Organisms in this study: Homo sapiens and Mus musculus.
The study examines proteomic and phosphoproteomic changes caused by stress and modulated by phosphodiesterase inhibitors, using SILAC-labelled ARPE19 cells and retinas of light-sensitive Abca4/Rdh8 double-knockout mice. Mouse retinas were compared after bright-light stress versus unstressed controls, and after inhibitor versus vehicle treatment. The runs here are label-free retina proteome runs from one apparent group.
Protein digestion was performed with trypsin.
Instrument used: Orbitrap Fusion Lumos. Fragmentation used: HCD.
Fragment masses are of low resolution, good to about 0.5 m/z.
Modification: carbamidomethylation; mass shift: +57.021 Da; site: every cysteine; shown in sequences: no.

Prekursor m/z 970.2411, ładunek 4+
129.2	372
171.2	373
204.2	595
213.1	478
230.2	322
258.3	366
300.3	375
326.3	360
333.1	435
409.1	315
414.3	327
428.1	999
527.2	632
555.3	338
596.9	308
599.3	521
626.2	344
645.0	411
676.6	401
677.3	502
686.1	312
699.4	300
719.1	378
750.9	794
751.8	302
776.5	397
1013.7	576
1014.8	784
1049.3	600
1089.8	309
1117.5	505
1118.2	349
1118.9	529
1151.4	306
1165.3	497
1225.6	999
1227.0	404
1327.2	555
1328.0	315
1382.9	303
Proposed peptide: VAEQVGIDKGDIPDLTQAPSSLMETLEQHLNTLEGK isolated at M+1
Match confidence: tentative
Alternative assignments: VAEQVGIDKGDIPDLTQ[Deamidated]APSSLMETLEQHLNTLEGK [speculative]; VAEQVGIDKGDIPDLTQAPSSLMETLEQHLN[Deamidated]TLEGK [speculative]; VAEQVGIDKGDIPDLTQAPSSLMETLEQ[Deamidated]HLNTLEGK [speculative]
Precursor neutral mass: 3876.935 Da (M+1 peak)
Peaks accounted for, assuming the first: b(12) at 1225.6 | b(4) at 428.1 | b(5) at 527.2 | y(19)^2+ at 1049.3 | y(2) at 204.2 | y(3) at 333.1 | y(18)^3+ at 676.6 | b(3) at 300.3 | b(2) at 171.2 | y(1)-H2O at 129.2 | b(22)^2+ at 1118.2 | y(12) at 1382.9